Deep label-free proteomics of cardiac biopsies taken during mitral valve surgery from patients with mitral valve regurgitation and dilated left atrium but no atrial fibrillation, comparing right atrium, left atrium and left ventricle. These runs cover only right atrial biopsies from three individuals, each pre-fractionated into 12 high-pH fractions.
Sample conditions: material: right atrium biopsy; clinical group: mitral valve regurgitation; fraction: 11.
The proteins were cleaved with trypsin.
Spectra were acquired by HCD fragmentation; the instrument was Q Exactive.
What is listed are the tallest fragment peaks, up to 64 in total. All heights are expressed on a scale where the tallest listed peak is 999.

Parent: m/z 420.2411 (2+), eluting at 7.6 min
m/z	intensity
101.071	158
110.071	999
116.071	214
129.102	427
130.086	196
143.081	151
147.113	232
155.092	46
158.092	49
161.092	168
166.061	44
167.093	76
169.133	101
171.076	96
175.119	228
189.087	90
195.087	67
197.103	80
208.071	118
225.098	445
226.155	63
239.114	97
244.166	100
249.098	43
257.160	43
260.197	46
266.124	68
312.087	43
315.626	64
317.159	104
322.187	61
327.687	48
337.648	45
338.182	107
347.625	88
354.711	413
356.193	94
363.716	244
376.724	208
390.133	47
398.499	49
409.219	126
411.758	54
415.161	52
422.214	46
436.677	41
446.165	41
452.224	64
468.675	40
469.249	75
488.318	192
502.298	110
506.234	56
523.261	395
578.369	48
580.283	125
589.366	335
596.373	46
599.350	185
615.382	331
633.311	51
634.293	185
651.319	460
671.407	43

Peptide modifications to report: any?
No, nothing to report.

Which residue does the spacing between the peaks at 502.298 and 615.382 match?
The gap equals 113.084 and corresponds to leucine or isoleucine (L/I), which has a residue mass of 113.084.

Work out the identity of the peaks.
147.113: y_1, 260.197: y_2, 502.298: y_4, 615.382: y_5, 376.724: y_6++, 225.098: b_2, 338.182: b_3, 452.224: b_4, 580.283: b_5, 129.102: y_1-H2O, 130.086: y_1-NH3, 197.103: a_2, 356.193: internal-LNQ, 101.071: Imm-Q, 110.071: Imm-H

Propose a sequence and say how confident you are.
SHLNQLK (confidence 0.99)

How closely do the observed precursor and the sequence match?
The theoretical value, m/z 420.2403, yields a relative error of +1.8 ppm.